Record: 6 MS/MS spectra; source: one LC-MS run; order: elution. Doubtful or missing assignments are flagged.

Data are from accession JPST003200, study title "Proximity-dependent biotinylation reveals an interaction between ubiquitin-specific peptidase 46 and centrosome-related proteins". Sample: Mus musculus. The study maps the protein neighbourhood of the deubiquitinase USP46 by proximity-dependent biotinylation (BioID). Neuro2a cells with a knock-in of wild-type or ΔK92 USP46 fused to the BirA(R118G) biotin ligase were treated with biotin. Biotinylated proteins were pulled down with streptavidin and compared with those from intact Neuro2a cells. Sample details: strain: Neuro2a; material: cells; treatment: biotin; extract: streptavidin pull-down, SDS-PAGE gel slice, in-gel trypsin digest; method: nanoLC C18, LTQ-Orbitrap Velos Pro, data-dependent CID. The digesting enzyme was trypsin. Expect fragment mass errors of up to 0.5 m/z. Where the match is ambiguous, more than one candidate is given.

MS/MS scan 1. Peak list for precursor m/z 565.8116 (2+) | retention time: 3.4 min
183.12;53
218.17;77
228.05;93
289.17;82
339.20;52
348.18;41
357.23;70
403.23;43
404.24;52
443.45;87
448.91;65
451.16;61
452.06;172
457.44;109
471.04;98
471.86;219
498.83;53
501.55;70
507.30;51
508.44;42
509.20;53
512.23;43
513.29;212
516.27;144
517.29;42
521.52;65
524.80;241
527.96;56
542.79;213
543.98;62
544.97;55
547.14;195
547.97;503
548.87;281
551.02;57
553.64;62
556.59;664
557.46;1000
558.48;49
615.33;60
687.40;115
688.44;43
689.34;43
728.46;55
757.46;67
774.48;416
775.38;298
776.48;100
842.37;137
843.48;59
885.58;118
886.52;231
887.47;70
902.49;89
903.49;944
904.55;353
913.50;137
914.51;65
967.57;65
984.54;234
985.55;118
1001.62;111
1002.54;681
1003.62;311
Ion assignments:
- y2+, 218.17
- b2+, 228.05
- y3+, 289.17
- b3-NH3+, 339.20
- y4+, 403.23
- y9-H2O++ or b4+, 443.45
- b9++, 457.44
- y5+, 516.27
- y5+ M+1, 517.29
- prec-H2O++, 556.59
- b6+, 615.33
- b7+, 728.46
- y8-H2O+, 757.46
- y8+, 775.38
- y8+ M+1, 776.48
- b8+, 842.37
- b8+ M+1, 843.48
- y9-NH3+, 886.52
- y9-NH3+ M+1, 887.47
- y9+, 903.49
- y9+ M+1, 904.55
- b9+, 913.50
- b9+ M+1, 914.51
- b10-NH3+, 967.57
- b10+, 984.54
- y10+, 1002.54
- y10+ M+1, 1003.62
Leading candidate: KVQSGN(deam)INAAK
Est. probability: 0.60
Alternative assignments: KVQ(deam)SGNINAAK (0.35)
Positional isomers that this scan does not fully resolve.

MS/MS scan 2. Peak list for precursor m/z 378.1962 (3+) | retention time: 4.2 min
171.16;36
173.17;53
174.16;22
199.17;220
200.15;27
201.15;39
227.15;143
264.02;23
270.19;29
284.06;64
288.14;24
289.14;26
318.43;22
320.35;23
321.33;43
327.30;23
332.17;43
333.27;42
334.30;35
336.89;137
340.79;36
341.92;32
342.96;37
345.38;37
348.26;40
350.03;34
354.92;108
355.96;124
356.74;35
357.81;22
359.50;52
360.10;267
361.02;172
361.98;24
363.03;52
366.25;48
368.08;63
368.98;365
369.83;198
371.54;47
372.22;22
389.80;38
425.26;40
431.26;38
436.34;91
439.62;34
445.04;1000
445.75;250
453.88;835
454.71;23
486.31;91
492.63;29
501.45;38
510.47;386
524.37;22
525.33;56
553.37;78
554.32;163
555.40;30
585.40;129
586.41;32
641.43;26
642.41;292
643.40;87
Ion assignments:
- a2+, 199.17
- b2+, 227.15
- b6++, 354.92
- y3+, 425.26
- b7++, 436.34
- y7++, 453.88
- y8++, 510.47
- y4+, 554.32
- y4+ M+1, 555.40
Leading candidate: LLQHSEYSR
Est. probability: 0.98

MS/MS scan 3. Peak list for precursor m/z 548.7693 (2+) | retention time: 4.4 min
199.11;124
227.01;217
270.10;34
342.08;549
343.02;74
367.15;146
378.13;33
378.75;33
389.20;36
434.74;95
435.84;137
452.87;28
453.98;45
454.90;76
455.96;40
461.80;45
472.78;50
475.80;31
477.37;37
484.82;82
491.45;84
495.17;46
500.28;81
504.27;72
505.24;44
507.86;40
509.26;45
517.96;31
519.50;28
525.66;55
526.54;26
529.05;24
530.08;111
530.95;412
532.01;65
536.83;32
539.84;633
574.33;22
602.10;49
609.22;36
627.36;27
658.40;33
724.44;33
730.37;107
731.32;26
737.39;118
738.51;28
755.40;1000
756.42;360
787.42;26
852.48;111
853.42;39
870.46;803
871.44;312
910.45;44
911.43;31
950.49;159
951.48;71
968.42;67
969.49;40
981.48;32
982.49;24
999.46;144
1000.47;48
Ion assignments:
- a2+, 199.11
- b2+, 227.01
- b3+, 342.08
- y3+, 367.15
- y7++, 435.84
- y8-H2O++, 491.45
- y8++, 500.28
- prec-H2O++, 539.84
- y5+, 658.40
- b6+, 730.37
- b6+ M+1, 731.32
- y6-H2O+, 737.39
- y6-H2O+ M+1, 738.51
- y6+, 755.40
- y6+ M+1, 756.42
- b7+, 787.42
- y7-H2O+, 852.48
- y7+, 870.46
- y7+ M+1, 871.44
- b8+, 950.49
- b8+ M+1, 951.48
- y8-H2O+, 981.48
- y8+, 999.46
- y8+ M+1, 1000.47
Leading candidate: PEDPYKGYK
Est. probability: 0.99

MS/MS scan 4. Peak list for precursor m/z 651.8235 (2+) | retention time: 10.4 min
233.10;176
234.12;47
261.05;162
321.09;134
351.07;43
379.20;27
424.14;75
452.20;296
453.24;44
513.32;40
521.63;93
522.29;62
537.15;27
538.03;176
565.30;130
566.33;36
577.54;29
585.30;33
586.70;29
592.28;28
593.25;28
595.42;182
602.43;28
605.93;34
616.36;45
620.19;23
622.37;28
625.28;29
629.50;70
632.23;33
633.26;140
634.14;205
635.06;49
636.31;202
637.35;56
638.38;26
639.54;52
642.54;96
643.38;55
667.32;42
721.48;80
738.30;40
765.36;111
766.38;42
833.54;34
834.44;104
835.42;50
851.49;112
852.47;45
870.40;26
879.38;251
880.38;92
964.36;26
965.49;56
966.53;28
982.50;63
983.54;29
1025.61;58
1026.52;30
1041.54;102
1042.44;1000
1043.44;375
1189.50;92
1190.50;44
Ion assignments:
- a2+, 233.10
- y2+, 234.12
- b2+, 261.05
- y3+, 321.09
- b3+, 424.14
- y4+, 452.20
- y4+ M+1, 453.24
- y9++, 521.63
- b4+, 538.03
- y5+, 565.30
- y5+ M+1, 566.33
- y10++, 595.42
- y6+, 636.31
- y6+ M+1, 637.35
- prec-H2O++, 642.54
- b5+, 667.32
- b6+, 738.30
- y7+, 765.36
- y7+ M+1, 766.38
- b7-NH3+, 834.44
- b7-NH3+ M+1, 835.42
- b7+, 851.49
- b7+ M+1, 852.47
- y8+, 879.38
- y8+ M+1, 880.38
- b8-H2O+, 964.36
- b8-NH3+, 965.49
- b8-NH3+ M+1, 966.53
- b8+, 982.50
- b8+ M+1, 983.54
- y9+, 1042.44
- y9+ M+1, 1043.44
- y10+, 1189.50
- y10+ M+1, 1190.50
Leading candidate: IFYNQ(deam)AIMSSK
Est. probability: 0.95

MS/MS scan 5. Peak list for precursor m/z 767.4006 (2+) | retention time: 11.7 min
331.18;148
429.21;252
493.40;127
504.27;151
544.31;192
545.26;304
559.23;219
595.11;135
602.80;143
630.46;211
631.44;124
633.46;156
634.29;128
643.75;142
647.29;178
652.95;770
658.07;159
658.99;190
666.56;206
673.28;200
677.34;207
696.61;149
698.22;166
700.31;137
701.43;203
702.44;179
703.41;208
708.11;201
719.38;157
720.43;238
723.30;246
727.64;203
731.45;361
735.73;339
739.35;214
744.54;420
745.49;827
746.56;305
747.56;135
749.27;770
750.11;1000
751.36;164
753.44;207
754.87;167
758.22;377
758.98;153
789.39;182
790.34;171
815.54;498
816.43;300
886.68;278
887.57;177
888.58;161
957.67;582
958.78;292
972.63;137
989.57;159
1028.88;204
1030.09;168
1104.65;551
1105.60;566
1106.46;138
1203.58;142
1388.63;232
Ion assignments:
- b3+, 331.18
- b5-H2O+, 559.23
- b7-H2O+, 701.43
- b7+, 719.38
- y7+, 744.54
- prec-H2O++, 758.22
- y8+, 815.54
- y8+ M+1, 816.43
- y9+, 886.68
- y9+ M+1, 887.57
- y10+, 957.67
- y10+ M+1, 958.78
- y11+, 1104.65
Leading candidate: SQ(deam)NVM(ox)AAASIANIVK
Est. probability: 0.50
Alternative assignments: SQNVM(ox)AAASIAN(deam)IVK (0.30); SQN(deam)VM(ox)AAASIANIVK (0.15)
Positional isomers that this scan does not fully resolve.

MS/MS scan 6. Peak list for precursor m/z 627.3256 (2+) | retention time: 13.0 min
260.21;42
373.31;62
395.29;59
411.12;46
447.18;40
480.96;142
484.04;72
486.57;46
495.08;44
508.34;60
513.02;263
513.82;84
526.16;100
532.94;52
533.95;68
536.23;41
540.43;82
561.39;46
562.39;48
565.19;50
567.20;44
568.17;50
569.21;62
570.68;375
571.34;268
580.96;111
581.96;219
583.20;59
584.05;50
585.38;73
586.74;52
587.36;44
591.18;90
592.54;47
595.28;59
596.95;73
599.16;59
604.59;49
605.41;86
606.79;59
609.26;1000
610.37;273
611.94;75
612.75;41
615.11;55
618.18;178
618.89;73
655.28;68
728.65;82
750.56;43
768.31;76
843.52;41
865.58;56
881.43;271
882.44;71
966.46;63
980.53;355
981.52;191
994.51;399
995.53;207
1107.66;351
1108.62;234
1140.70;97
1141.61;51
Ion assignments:
- y2+, 260.21
- y3+, 373.31
- y4+, 486.57
- b4-H2O+, 508.34
- b4+, 526.16
- y9++, 570.68
- prec-H2O++, 618.18
- b5+, 655.28
- y6+, 728.65
- b6+, 768.31
- y7+, 865.58
- b7+, 881.43
- b7+ M+1, 882.44
- y8+, 980.53
- y8+ M+1, 981.52
- b8+, 994.51
- b8+ M+1, 995.53
- b9+, 1107.66
- b9+ M+1, 1108.62
- y9+, 1140.70
- y9+ M+1, 1141.61
Leading candidate: IC(cam)DDELILIK plus a sodium ion in place of a proton (+21.982 Da), site not determined
Est. probability: 0.90